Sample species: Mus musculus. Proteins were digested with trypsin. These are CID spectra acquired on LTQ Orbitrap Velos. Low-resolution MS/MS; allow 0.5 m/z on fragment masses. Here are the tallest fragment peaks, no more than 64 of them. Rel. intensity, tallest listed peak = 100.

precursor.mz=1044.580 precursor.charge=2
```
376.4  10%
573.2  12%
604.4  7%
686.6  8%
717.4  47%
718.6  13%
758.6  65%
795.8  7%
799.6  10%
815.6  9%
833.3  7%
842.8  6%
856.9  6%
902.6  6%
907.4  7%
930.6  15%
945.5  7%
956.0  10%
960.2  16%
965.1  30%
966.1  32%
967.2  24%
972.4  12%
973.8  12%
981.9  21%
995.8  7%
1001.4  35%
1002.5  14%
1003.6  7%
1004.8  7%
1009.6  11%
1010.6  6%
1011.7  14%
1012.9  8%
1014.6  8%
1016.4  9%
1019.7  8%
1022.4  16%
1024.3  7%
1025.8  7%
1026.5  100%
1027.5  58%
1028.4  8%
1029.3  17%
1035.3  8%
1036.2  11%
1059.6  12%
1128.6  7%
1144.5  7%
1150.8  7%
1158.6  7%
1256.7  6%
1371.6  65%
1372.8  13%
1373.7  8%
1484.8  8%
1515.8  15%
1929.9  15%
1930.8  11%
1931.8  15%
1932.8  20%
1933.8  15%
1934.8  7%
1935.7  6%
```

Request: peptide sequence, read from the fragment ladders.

Precursor at m/z 1044.580 and 2+, hence neutral mass 2087.145 Da.

From the C-terminus, the y series, with water plus one proton (19.018) as its origin:
y1 376.4: +357.4 = K(+229.16)
y2 604.4: +228.0 = C(+125.05)
y3 717.4: +113.0 = L/I
y5 960.2: +242.8 = a mass that would fit D + Q, or E + N, or G + W, or R + S
y6 1059.6: +99.4 = V
y7 1158.6: +99.0 = V
y8 1515.8: +357.2 = K(+229.16)
Last y -> MH+ (whole peptide): 572.4 = a mass that would fit C(+125.05) + D, after taking off the terminal +229.16

b fragments, read from the N-terminus, starting with one proton (1.007):
b2 573.2: +572.2 = a mass that would fit C(+125.05) + D, after taking off the terminal +229.16
b3 930.6: +357.4 = K(+229.16)
b4 1029.3: +98.7 = V
b5 1128.6: +99.3 = V
b6 1256.7: +128.1 = Q
b7 1371.6: +114.9 = D
b8 1484.8: +113.2 = L/I
The gap from the last b ion to the whole peptide (MH+, less water) is 585.3, which corresponds to a mass that would fit C(+125.05) + K(+229.16)

Putting the steps together: <572.2>K(+229.16)VVQDLC(+125.05)K(+229.16). This is not a full sequence. L = Leu or Ile.

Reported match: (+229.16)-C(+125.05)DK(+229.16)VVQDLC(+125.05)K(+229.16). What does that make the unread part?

572.2 Da is (+229.16)-C(+125.05)D, whose residues add up to 572.247.
Whole peptide: calculated 2087.136 Da, measured 2087.145.

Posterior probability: 99%
Ions assigned: 376.4 [y1], 573.2 [b2], 604.4 [y2], 686.6 [b7²⁺], 717.4 [y3], 718.6 [y3 M+1], 758.6 [y8²⁺], 856.9 [b9²⁺], 902.6 [a3], 930.6 [b3], 960.2 [y5], 1001.4 [a4], 1029.3 [b4], 1035.3 [p-H2O²⁺], 1059.6 [y6], 1128.6 [b5], 1158.6 [y7], 1256.7 [b6], 1371.6 [b7], 1372.8 [b7 M+1], 1484.8 [b8], 1515.8 [y8]